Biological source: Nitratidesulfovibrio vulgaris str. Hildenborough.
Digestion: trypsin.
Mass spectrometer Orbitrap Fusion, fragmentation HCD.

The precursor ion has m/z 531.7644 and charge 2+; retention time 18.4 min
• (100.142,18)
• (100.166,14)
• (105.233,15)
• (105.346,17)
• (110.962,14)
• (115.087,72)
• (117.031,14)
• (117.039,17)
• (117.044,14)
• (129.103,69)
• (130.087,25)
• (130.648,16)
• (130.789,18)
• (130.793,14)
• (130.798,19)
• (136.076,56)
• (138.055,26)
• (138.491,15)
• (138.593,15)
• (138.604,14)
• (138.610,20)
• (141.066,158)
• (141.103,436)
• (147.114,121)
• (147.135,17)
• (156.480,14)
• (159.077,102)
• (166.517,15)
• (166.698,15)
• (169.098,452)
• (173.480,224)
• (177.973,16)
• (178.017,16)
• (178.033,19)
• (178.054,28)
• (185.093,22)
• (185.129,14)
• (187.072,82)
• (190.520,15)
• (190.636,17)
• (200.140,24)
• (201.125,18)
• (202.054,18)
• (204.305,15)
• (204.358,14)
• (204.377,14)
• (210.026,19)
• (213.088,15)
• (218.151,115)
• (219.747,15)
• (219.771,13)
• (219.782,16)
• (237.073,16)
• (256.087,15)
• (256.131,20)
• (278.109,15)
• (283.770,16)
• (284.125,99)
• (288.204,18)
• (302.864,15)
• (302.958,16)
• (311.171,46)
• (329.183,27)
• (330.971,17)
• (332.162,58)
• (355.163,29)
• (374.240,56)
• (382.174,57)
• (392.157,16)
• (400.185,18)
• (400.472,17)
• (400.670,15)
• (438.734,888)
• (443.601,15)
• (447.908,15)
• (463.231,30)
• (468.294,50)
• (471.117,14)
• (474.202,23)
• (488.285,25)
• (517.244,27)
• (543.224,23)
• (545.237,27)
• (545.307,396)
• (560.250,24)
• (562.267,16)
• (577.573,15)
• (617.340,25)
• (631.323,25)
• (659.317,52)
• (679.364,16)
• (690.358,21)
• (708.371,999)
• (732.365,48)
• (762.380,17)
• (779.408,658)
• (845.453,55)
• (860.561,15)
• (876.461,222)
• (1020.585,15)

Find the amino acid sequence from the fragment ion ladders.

In neutral form, the 2+ precursor at m/z 531.7644 has a mass of 1061.514 Da.

y series, reading in from the C-terminus, initial value water plus a proton (19.018):
y1 147.114: +128.096 = K
y2 218.151: +71.037 = A
y? 374.240: +156.089 = a gap (could be R, or G + V, in either order)
y? 488.285: +114.045 = N
y? 545.307: +57.022 = G
y? 708.371: +163.064 = Y
y? 779.408: +71.037 = A
y? 876.461: +97.053 = P
From the last y ion to the whole peptide (MH+): 186.06 = a gap (could be W, or A + D, or E + G, in either order)

From a start of one proton (1.007), the b ions read from the N-terminal end:
b? 187.072: +186.065 = a gap (could be W, or A + D, or E + G, in either order)
b? 284.125: +97.053 = P
b? 355.163: +71.038 = A

So far the sequence reads <gap 186.065>PAYGN<gap 156.089>AK, with masses in place of the unread parts.

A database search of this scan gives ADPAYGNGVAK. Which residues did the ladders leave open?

- AD: calculated 186.064, observed 186.065
- GV: calculated 156.090, observed 156.089
The whole peptide comes to 1061.514 Da, against 1061.514 measured.

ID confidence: very high, 99%
Peak annotations: y1-H2O at 129.103, y1-NH3 at 130.087, imm. Y at 136.076, int PA-CO at 141.103, y1 at 147.114, a2 at 159.077, int PA at 169.098, int DP-CO at 185.093, b2 at 187.072, y2-H2O at 200.140, y2-NH3 at 201.125, int DP at 213.088, y2 at 218.151, a3 at 256.131, b3 at 284.125, int PAY at 332.162, b4 at 355.163, y4 at 374.240, int YGNG at 392.157, y9²⁺ at 438.734, y5 at 488.285, y6 at 545.307, int PAYGNG at 560.250, y7 at 708.371, y8-NH3 at 762.380, y8 at 779.408, y9 at 876.461